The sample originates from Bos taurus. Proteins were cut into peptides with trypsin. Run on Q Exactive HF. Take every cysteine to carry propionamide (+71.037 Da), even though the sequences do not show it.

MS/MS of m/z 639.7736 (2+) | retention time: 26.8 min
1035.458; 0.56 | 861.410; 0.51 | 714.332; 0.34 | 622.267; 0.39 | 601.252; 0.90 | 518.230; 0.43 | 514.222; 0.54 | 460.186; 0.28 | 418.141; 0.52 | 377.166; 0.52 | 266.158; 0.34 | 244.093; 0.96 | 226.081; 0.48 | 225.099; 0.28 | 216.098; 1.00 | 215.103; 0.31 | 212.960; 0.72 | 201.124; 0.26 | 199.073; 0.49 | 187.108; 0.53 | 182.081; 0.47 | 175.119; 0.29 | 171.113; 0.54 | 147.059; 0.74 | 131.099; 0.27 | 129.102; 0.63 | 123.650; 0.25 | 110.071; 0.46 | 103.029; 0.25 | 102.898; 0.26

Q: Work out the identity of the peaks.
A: 377.166 [y3 +KDD] | 514.222 [y4 +H] | 601.252 [y5 +S] | 714.332 [y6 +L] | 861.410 [y7 +F] | 1035.458 [y8 +C] | 518.230 [y8²⁺] | 244.093 [b2 +NE] | 418.141 [b3 +C] | 226.081 [b2-H2O] | 216.098 [a2] | 201.124 [LS internal] | 225.099 [SH internal] | 110.071 [imm. H]

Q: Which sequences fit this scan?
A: NECFLSHKDD
How sure: 99%
Runners-up: none